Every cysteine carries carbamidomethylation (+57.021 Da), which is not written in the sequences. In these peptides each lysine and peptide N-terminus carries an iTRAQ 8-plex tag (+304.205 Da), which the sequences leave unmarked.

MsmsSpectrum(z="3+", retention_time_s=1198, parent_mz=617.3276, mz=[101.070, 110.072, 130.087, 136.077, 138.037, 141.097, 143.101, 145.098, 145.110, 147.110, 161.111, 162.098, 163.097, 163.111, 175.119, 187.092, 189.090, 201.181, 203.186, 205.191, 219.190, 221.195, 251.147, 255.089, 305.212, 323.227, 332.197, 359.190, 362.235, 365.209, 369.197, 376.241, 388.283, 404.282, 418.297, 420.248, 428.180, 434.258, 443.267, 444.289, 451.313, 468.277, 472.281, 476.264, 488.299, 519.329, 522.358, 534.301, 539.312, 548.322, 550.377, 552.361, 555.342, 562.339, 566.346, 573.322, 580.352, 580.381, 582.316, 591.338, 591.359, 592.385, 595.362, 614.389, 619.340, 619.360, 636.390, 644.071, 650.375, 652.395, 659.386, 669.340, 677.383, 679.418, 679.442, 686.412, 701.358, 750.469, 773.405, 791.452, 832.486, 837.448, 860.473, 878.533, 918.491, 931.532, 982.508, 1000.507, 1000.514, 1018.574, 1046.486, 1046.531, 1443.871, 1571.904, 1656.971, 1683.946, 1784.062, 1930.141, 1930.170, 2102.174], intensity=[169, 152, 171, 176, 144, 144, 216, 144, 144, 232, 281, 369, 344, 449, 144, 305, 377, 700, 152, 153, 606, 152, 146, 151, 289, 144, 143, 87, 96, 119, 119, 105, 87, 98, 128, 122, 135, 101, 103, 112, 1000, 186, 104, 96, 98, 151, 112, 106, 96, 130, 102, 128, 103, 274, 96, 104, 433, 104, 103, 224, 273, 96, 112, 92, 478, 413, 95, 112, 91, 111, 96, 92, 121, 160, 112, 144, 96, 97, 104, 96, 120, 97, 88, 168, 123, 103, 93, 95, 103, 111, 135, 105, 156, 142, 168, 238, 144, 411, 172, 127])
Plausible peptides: {"YAISEGFDPDK": 0.90}
Formula: C70[13C]14H128N18[15N]2O26
Calculated mass: 1848.9719 Da
Mass error: -5.9 ppm
Intensity explained: 12%
Bonds covered: 7 of 10
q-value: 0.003
From protein: 4-hydroxy-3-methylbut-2-enyl diphosphate reductase (Ahy_B03g068148, A0A445A8U5)
Location: 288-298
Order taken from the database: S4-E5, G6-D8
Ions assigned: {"136.077": "imm(Y)", "305.212": "intact tag", "332.197": "y(3)(2+)", "451.313": "y(1)", "468.277": "b(1)", "539.312": "b(2)", "566.346": "y(2)", "652.395": "b(3)", "982.508": "y(6)"}

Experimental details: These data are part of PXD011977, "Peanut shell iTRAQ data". organism=Arachis hypogaea. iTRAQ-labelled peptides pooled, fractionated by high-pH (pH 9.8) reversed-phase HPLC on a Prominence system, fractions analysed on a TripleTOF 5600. Proteolysis: trypsin. For these measurements the instrument was TripleTOF 5600.